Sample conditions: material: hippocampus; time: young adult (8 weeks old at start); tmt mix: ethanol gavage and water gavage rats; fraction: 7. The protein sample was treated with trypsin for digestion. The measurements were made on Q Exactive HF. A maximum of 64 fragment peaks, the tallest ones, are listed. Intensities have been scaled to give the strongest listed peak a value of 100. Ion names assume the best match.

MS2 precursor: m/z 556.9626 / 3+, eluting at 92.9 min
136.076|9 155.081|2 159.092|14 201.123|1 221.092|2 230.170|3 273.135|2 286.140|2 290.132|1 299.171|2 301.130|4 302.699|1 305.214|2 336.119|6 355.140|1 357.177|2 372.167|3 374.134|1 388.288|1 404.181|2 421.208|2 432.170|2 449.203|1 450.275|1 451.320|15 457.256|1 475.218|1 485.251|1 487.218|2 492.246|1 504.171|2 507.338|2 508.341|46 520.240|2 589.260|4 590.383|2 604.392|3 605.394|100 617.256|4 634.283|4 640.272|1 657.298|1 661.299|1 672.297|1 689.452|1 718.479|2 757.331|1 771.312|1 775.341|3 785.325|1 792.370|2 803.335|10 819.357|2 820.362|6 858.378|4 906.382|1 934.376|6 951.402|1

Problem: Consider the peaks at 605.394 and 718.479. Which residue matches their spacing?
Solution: Observed 113.085, residue mass 113.084, matched to leucine or isoleucine (L/I).

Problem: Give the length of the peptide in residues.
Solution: Number of residues: 12.

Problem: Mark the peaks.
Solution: y3 = 605.394, y2 = 508.341, y1 = 451.320, imm. W = 159.092, b7-NH3 = 803.335, imm. Y = 136.076, b3 = 336.119, b8-NH3 = 934.376, b7 = 820.362, b6-NH3 = 617.256, b6 = 634.283, NW internal = 301.130, ANW internal = 372.167, b5 = 520.240, a4 = 421.208, a7 = 792.370, NWM internal = 432.170, PG internal = 155.081, y4 = 718.479, cleaved tag = 305.214, GDLA internal = 357.177, GDL internal = 286.140, LAN internal = 299.171, b2 = 221.092, NW-CO internal = 273.135, b8 = 951.402, b4 = 449.203, LANW internal = 485.251, a5 = 492.246

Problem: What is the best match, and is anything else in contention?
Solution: YGDLANWMIPGK[TMTpro] (99%)

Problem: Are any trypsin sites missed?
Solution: None.

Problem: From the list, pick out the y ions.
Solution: y1, y2, y3 and y4.

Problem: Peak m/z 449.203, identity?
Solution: m/z 449.203, ion b4, the first 4 residues (YGDL), charge 1+.

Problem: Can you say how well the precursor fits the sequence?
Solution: The calculated m/z comes out at 556.9628, for an error of -0.4 ppm.